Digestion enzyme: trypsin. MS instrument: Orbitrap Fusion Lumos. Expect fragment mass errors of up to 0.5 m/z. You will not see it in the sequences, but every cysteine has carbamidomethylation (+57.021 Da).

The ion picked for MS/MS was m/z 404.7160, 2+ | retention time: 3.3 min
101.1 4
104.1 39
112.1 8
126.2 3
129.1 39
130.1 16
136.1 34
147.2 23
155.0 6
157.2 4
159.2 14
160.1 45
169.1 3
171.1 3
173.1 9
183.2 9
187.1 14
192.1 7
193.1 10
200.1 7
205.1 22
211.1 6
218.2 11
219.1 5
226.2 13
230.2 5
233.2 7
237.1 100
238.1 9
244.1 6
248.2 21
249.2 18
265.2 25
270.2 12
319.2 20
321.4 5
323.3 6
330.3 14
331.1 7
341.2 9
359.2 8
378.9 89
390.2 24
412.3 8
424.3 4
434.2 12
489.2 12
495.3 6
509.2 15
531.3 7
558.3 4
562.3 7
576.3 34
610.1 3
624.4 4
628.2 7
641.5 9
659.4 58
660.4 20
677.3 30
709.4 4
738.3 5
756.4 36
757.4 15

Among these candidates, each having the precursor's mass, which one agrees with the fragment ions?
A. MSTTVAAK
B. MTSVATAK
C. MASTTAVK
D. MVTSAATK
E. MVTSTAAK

B = MTSVATAK. Series b and y, matched ions: 5 for A, 8 for B, 2 for C, 5 for D and 4 for E.

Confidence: near certain
Explained peaks:
- 129.1: y1-H2O
- 147.2: y1
- 200.1: y2-H2O
- 205.1: a2
- 218.2: y2
- 233.2: b2
- 319.2: y3
- 390.2: y4
- 489.2: y5
- 558.3: y6-H2O
- 576.3: y6
- 677.3: y7